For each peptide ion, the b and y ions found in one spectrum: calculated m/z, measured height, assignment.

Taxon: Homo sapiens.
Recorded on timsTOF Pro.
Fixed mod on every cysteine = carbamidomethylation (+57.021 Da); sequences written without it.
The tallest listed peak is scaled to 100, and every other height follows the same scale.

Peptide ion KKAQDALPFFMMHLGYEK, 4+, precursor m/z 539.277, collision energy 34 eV
    439.215|14 y7^2
    439.219|68 y3
    496.240|60 y4
    571.320|45 b5
    609.324|52 y5
    642.357|47 b6
    746.383|100 y6
    755.441|46 b7
    877.424|47 y7
    1008.464|64 y8
    1155.533|22 y9

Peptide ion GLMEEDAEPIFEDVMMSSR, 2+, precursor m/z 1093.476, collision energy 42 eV
    302.153|58 b3
    349.183|57 y3
    431.196|100 b4
    480.223|15 y4
    560.238|47 b5
    611.264|51 y5
    675.265|28 b6
    710.332|53 y6
    746.303|66 b7
    825.359|69 y7
    875.345|81 b8
    954.402|74 y8
    972.398|19 b9
    1085.482|46 b10
    1101.470|40 y9
    1214.554|30 y10
    1232.550|48 b11
    1311.607|75 y11
    1440.650|56 y12

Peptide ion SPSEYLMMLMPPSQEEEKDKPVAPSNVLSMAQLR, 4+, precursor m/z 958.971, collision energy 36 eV
    487.299|78 y4
    608.329|62 y11^2
    618.339|38 y5
    677.314|88 b6
    705.371|52 y6
    808.355|36 b7
    818.455|56 y7
    939.395|62 b8
    1052.479|71 b9
    1183.520|8 b10
    1325.679|100 y24^2
    1358.139|81 b24^2

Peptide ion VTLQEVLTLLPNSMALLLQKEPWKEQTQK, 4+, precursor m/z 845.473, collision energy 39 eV
    314.207|86 b3
    317.164|63 y5^2
    376.219|53 y3
    504.278|49 y4
    571.309|53 b5
    651.346|100 y10^2
    670.377|52 b6
    761.415|54 y6
    783.461|55 b7
    828.459|48 y13^2
    884.509|75 b8
    1044.547|36 y8
    1103.648|37 b20^2
    1135.104|92 y19^2
    1173.590|48 y9

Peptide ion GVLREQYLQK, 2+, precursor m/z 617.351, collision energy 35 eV
    275.171|38 y2
    388.255|44 y3
    679.377|54 y5
    683.383|36 b6
    846.447|78 b7
    959.531|100 b8
    1087.589|25 b9

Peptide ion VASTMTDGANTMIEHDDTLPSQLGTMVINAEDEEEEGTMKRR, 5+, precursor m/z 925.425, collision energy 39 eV
    591.281|57 b6
    706.308|49 b7
    790.354|56 y13^2
    834.366|42 b9
    847.376|46 y14^2
    903.918|91 y15^2
    945.896|24 b18^2
    953.452|100 y16^2
    1002.438|66 b19^2
    1018.972|70 y17^2
    1098.007|40 y19^2
    1154.549|58 y20^2
    1158.510|57 b22^2

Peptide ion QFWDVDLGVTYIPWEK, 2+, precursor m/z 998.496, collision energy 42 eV
    276.134|66 b2
    276.155|55 y2
    462.214|66 b3
    462.235|55 y3
    559.287|100 y4
    577.241|51 b4
    672.372|55 y5
    791.336|59 b6
    904.420|35 b7
    936.483|91 y7
    961.441|60 b8
    1092.572|62 y9
    1320.683|65 y11
    1324.621|47 b11
    1419.752|52 y12
    1437.705|54 b12
    1534.758|10 b13
    1534.779|32 y13

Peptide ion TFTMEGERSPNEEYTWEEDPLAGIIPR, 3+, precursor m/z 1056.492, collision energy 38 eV
    249.123|69 b2
    350.171|76 b3
    385.256|78 y3
    476.285|72 y9^2
    555.361|54 y5
    610.254|41 b5
    626.398|51 y6
    698.367|15 y12^2
    739.482|63 y7
    796.318|15 b7
    830.422|85 y14^2
    836.535|54 y8
    886.875|99 b15^2
    951.562|98 y9
    959.465|76 y16^2
    1039.451|68 b9
    1044.436|100 b17^2
    1080.605|36 y10
    1108.958|67 b18^2
    1166.471|71 b19^2
    1271.539|46 b21^2
    1307.058|47 b22^2
    1392.111|50 b24^2
    1409.653|48 y24^2

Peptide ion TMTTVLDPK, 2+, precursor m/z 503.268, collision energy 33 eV
    233.095|100 b2
    244.166|79 y2
    359.193|99 y3
    472.277|68 y4
    672.393|53 y6
    773.440|73 y7
    859.423|48 b8

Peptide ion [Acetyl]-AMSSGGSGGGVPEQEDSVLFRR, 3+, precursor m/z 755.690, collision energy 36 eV
    245.095|51 b2
    476.181|50 b5
    688.352|69 y11^2
    737.886|80 y12^2
    766.397|72 y13^2
    777.473|68 y6
    791.299|36 b10
    794.908|41 y14^2
    823.418|100 y15^2
    866.934|55 y16^2
    895.445|74 y17^2
    923.956|48 y18^2
    967.472|78 y19^2
    1010.988|49 y20^2
    1375.696|34 y11

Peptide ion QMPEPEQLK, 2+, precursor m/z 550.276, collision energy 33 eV
    388.255|55 y3
    517.298|41 y4
    614.351|100 y5
    712.297|51 b6
    743.393|35 y6
    840.446|42 y7

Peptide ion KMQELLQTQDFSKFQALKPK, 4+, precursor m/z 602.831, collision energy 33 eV
    244.166|42 y2
    372.261|25 y3
    556.382|47 y5
    630.328|46 b5
    654.869|100 y11^2
    684.440|61 y6
    743.412|52 b6
    769.422|55 y13^2
    831.509|62 y7
    833.452|39 y14^2
    889.994|90 y15^2
    1046.636|49 y9
    1083.075|5 b18^2

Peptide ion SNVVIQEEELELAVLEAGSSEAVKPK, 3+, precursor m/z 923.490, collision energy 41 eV
    301.151|57 b3
    372.261|16 y3
    400.219|100 b4
    471.329|33 y4
    513.303|16 b5
    641.362|43 b6
    770.404|21 b7
    814.449|35 y16^2
    845.473|23 y8
    870.991|25 y17^2
    902.494|41 y9
    1000.033|35 y19^2
    1102.574|33 y11
    1128.584|71 y21^2
    1185.126|83 y22^2
    1215.658|46 y12
    1314.726|22 y13
    1385.763|23 y14